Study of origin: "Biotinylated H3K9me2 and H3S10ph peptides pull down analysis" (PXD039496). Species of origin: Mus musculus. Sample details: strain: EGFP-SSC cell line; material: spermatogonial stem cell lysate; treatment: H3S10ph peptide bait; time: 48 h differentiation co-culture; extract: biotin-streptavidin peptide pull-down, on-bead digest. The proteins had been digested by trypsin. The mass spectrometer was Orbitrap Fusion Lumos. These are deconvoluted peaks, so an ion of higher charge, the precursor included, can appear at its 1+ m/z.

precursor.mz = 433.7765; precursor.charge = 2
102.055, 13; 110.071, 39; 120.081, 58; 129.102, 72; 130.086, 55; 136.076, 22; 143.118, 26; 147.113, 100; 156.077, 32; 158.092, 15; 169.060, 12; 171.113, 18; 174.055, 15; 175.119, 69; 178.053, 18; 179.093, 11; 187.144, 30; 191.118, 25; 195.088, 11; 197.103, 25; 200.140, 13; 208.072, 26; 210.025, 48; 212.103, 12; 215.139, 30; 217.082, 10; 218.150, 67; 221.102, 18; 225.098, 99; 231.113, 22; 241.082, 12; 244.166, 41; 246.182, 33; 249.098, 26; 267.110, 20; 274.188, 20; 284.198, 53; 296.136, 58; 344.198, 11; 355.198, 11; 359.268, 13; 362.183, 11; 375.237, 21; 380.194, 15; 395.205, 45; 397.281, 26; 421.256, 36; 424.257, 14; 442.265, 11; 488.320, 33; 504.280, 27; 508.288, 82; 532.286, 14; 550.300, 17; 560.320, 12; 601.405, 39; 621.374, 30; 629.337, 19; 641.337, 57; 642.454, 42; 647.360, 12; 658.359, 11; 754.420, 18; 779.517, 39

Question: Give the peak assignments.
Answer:
  147.113 y1
  225.098 b2
  508.288 b5
  129.102 y1-H2O
  296.136 b3
  130.086 y1-NH3
  284.198 int AVL
  395.205 b4
  642.454 y6
  110.071 imm. H
  779.517 y7
  421.256 int HAVL
  246.182 y2
  621.374 b6
  397.281 int AVLL
  197.103 a2
  359.268 y3

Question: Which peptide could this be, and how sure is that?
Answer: SHAVLLVK [99%]

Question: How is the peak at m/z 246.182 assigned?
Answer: The ion observed at m/z 246.182 is y2. It represents the last 2 residues (VK), charge 1+.